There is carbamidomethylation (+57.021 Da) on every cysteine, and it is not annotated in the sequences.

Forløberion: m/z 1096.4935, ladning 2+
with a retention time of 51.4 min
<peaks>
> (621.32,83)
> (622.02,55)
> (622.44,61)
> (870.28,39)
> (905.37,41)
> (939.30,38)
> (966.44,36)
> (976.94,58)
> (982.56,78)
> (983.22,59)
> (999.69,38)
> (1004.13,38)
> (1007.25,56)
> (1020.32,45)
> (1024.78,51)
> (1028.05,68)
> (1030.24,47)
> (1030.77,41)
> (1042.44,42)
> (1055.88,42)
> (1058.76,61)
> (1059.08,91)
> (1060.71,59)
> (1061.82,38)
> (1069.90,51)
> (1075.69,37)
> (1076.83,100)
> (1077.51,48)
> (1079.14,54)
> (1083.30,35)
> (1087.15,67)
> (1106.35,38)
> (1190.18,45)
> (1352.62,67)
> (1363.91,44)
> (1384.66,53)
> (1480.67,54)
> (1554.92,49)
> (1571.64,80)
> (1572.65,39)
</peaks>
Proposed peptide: TGVYQYGAMDSNGQVPSFDR
Chance of being right: 90%
Other candidates: none found
Modifications: none
Calculated monoisotopic mass: 2190.9640 Da
Intensity explained: 19%
Cleavages seen: 5 of 19
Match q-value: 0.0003
Neutral mass: 2190.972 Da
Residues whose order the peaks leave open: T1-Y6, G7-A8, M9-D10, S11-N12, G13-V15, P16-R20
Peak labels:
<peaks>
> (621.32,83) [y5]
> (622.02,55) [?]
> (622.44,61) [?]
> (870.28,39) [?]
> (905.37,41) [y8]
> (939.30,38) [?]
> (966.44,36) [?]
> (976.94,58) [?]
> (982.56,78) [?]
> (983.22,59) [?]
> (999.69,38) [?]
> (1004.13,38) [?]
> (1007.25,56) [?]
> (1020.32,45) [?]
> (1024.78,51) [?]
> (1028.05,68) [?]
> (1030.24,47) [?]
> (1030.77,41) [?]
> (1042.44,42) [?]
> (1055.88,42) [?]
> (1058.76,61) [?]
> (1059.08,91) [?]
> (1060.71,59) [?]
> (1061.82,38) [?]
> (1069.90,51) [?]
> (1075.69,37) [?]
> (1076.83,100) [?]
> (1077.51,48) [?]
> (1079.14,54) [?]
> (1083.30,35) [?]
> (1087.15,67) [?]
> (1106.35,38) [y10]
> (1190.18,45) [?]
> (1352.62,67) [y12]
> (1363.91,44) [?]
> (1384.66,53) [?]
> (1480.67,54) [y14]
> (1554.92,49) [?]
> (1571.64,80) [b15]
> (1572.65,39) [b15 M+1]
</peaks>

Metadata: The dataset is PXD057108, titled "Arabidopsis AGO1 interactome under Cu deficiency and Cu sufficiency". In terms of species, the sample is from Arabidopsis thaliana. Experimental condition: strain: Col-0; material: seedlings; time: 12 days growth; extract: Strep-Tactin affinity purification of TST-AGO1 complexes. Peptides were generated by digestion with trypsin. MS instrument: Orbitrap Fusion | fragmentation: CID. Fragment masses are of low resolution, good to about 0.5 m/z.